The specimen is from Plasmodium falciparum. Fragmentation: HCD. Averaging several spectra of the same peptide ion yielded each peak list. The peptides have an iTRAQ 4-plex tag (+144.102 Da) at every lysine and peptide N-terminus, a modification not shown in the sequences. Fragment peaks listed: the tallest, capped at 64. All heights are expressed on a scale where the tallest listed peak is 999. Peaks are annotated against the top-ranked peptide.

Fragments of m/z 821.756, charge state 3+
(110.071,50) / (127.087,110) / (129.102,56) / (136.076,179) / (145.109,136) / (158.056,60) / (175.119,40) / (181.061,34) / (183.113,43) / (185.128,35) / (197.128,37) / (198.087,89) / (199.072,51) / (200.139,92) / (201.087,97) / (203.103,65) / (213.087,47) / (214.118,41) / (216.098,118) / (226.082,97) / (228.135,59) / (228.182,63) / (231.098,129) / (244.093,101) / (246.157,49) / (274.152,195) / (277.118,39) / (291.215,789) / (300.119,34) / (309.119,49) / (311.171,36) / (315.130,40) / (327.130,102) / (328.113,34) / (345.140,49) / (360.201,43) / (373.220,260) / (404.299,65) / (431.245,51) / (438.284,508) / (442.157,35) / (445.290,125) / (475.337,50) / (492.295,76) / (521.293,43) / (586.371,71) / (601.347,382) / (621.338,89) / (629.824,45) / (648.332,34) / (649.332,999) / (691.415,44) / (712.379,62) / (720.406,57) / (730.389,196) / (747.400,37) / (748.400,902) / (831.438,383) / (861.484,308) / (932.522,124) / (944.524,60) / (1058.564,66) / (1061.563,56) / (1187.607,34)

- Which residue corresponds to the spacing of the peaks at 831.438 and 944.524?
  The residue mass of leucine or isoleucine (L/I) is 113.084, which matches the gap of 113.086.

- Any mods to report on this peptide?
  No reportable modification.

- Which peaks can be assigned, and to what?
  y1 = 291.215, y2 = 438.284, y3 = 601.347, y4 = 730.389, y5 = 831.438, y6 = 944.524, y7 = 1058.564, y8 = 1187.607, b1 = 274.152, b2 = 373.220, b4 = 649.332, b5 = 748.400, b6 = 861.484, b7 = 932.522, b8 = 1061.563, y4-H2O = 712.379, a1 = 246.157, a3 = 492.295, a4 = 621.338, a5 = 720.406, internal-LA = 185.128, internal-NT-H2O = 198.087, internal-NI-CO = 200.139, internal-AE = 201.087, internal-TE-CO = 203.103, internal-TE-H2O = 213.087, internal-NT = 216.098, internal-EN-H2O = 226.082, internal-NI = 228.135, internal-TE = 231.098, internal-EN = 244.093, internal-FE = 277.118, internal-AEN = 315.130, internal-ENT-H2O = 327.130, internal-ENT = 345.140, immonium Y = 136.076, tag ion = 145.109

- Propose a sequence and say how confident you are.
  EVFEVLAENTENITEYFK (confidence 99%)

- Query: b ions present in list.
  b1, b2, b4, b5, b6, b7 and b8.

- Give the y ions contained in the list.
  y1, y2, y3, y4, y5, y6, y7 and y8.